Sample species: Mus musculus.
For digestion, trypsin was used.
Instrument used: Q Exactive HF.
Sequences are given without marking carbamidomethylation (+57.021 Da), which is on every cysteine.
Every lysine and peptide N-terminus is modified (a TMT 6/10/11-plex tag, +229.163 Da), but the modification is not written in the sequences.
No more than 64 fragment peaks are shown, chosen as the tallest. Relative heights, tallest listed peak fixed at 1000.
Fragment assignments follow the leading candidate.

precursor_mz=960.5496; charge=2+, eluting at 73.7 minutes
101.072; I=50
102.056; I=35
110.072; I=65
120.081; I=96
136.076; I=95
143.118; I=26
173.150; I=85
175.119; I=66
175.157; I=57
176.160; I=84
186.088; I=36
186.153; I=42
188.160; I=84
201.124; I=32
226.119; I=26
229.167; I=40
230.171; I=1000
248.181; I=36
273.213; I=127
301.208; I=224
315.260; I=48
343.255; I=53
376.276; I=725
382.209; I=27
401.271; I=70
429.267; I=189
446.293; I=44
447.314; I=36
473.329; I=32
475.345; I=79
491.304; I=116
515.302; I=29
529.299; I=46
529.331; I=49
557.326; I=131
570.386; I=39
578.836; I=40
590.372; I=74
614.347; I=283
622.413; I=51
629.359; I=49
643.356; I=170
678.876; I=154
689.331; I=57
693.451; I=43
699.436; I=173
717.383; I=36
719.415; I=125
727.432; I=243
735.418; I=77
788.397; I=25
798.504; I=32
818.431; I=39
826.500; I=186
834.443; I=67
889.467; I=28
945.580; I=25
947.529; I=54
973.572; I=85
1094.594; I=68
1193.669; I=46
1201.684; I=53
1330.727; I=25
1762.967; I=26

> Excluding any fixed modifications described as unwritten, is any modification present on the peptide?
No modification to report.

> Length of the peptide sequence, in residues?
It has 13 residues.

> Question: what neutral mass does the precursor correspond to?
With 1.00728 as the proton mass, (m/z − 1.00728) × 2 = 1919.085 Da.

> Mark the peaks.
376.28 [y1 +K] | 491.30 [y2 +D] | 590.37 [y3 +V] | 719.42 [y4 +E] | 834.44 [y5 +D] | 947.53 [y6 +L] | 1094.59 [y7 +F] | 1193.67 [y8 +V] | 301.21 [b1 +A] | 429.27 [b2 +Q] | 557.33 [b3 +Q] | 614.35 [b4 +G] | 727.43 [b5 +I] | 826.50 [b6 +V] | 973.57 [b7 +F] | 1201.68 [b9 +LD] | 1330.73 [b10 +E] | 273.21 [a1] | 401.27 [a2] | 529.33 [a3] | 699.44 [a5] | 798.50 [a6] | 945.58 [a7] | 186.09 [int QG] | 101.07 [Q immonium] | 102.06 [E immonium] | 120.08 [F immonium] | 230.17 [cleaved tag]

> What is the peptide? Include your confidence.
AQQGIVFLDEVDK [99%]

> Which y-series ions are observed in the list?
y1, y2, y3, y4, y5, y6, y7 and y8.

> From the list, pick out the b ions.
b1, b2, b3, b4, b5, b6, b7, b9 and b10.